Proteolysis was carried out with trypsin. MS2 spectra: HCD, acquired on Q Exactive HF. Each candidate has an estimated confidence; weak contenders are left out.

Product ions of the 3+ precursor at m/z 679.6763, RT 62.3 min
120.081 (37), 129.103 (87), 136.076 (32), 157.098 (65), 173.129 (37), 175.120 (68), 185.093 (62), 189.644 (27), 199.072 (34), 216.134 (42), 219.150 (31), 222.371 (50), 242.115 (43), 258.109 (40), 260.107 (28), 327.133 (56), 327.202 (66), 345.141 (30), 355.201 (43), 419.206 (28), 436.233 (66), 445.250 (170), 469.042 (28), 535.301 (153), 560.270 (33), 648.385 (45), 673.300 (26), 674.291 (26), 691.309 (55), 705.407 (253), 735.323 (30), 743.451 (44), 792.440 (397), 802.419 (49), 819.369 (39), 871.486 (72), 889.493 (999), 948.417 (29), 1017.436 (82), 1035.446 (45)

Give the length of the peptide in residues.
It has 18 residues.

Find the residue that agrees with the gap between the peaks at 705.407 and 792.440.
gap=87.033; residue=serine (S); residue mass=87.032

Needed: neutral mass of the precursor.
The value is 2036.007 Da, the product of (m/z − 1.00728) and 3.

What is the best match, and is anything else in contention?
SKENTMQESLPSGIVNFR 99%

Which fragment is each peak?
175.120: y1; 436.233: y3; 535.301: y4; 648.385: y5; 705.407: y6; 792.440: y7; 889.493: y8; 445.250: y8^2+; 216.134: b2; 560.270: b5; 691.309: b6; 819.369: b7; 948.417: b8; 1035.446: b9; 419.206: y3-NH3; 871.486: y8-H2O; 673.300: b6-H2O; 674.291: b6-NH3; 1017.436: b9-H2O; 157.098: int PS-CO; 185.093: int PS; 242.115: int PSG; 258.109: int QE; 260.107: int MQ; 327.133: int ENT-H2O; 327.202: int IVN; 345.141: int ENT; 355.201: int LPSG; 120.081: Imm-F